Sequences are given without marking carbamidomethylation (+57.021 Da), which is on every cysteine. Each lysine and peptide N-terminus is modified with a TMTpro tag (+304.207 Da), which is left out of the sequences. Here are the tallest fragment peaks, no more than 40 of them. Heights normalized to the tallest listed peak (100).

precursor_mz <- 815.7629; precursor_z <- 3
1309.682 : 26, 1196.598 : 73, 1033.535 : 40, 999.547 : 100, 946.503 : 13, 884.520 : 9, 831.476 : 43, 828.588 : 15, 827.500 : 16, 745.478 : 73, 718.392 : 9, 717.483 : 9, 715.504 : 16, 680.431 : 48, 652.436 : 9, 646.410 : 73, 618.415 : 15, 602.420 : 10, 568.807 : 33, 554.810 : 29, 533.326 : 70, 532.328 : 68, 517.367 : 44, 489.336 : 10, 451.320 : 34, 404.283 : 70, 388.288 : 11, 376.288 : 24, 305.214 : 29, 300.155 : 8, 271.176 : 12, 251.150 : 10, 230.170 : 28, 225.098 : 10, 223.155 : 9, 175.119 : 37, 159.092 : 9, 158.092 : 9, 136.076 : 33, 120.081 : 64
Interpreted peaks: imm. F (120.08), imm. Y (136.08), y1-17 (158.09), y1 (175.12), internal HL-28 (223.16), internal HL (251.15), y2-17 (271.18), internal DLA (300.16), intact tag (305.21), a1 (376.29), b1 (404.28), b2 (517.37), y4 (532.33), b7^2 (568.81), a3 (652.44), b3 (680.43), y6 (718.39), b4 (827.50), y7 (831.48), b5 (884.52), y8 (946.50), b6 (999.55), y9 (1033.54), y10 (1196.60), y11 (1309.68)
Sequences that fit:
1. VLYFGDHLYSDLADLMLR - 0.99
Modifications: only the fixed ones
Molecular formula: C107[13C]7H174N24[15N]2O31S
Precursor error: -2.7 ppm
Backbone bonds with an ion: 14 of 17
Protein match: 5'-nucleotidase domain containing 2 (Nt5dc2, A0A2I3BR81)
Precursor neutral mass: 2444.267 Da
Residues the ladder does not order: A13-D14, L15-L17

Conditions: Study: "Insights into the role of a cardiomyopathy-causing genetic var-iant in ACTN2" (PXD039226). Taxonomy: Mus musculus. E15.5 ventricular samples prepared and TMTpro 16-plex labelled with the EasyPep mini MS sample prep kit; LC-MS/MS on a Q Exactive HF; Proteome Discoverer 2.2 search against UniProt at 5% FDR. The sample: strain: C57BL/6J; material: embryonic heart ventricle; time: embryonic day 15.5; multiplexed genotypes: wild type and homozygous Actn2 p.Met228Thr (6 each). Proteolysis: trypsin. Source instrument: Q Exactive HF.